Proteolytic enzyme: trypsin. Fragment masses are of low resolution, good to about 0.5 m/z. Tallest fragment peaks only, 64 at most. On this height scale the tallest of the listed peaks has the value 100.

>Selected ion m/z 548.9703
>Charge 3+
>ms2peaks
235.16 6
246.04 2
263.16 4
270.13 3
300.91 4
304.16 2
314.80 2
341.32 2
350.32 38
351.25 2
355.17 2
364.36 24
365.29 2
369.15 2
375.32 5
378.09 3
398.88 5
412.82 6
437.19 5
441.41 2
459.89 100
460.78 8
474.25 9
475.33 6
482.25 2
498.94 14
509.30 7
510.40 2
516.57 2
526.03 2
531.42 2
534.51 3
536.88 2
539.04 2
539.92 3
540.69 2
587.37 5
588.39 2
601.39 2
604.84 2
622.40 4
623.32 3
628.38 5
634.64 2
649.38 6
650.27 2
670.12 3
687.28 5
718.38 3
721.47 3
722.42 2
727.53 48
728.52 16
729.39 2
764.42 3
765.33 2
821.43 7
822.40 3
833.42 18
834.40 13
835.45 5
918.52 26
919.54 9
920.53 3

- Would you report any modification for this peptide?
  No, there is none to report.

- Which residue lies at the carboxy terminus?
  Arginine [R].

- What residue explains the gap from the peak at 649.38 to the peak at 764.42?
  A residue mass of 115.03, that of aspartate (D), matches the observed gap of 115.04.

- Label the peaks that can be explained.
  437.19 -> y3, 649.38 -> y5, 764.42 -> y6, 821.43 -> y7, 918.52 -> y8, 459.89 -> y8^2, 509.30 -> y9^2, 304.16 -> b2, 628.38 -> b5, 727.53 -> b6, 364.36 -> b6^2, 412.82 -> b7^2, 498.94 -> b9^2, 604.84 -> b11^2, 650.27 -> y5 M+1, 728.52 -> b6 M+1, 822.40 -> y7 M+1, 919.54 -> y8 M+1

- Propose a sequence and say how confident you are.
  FRKPVVPGDVLMMR
ID confidence: near certain

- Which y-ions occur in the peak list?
  y3, y5, y6, y7, y8 and y9.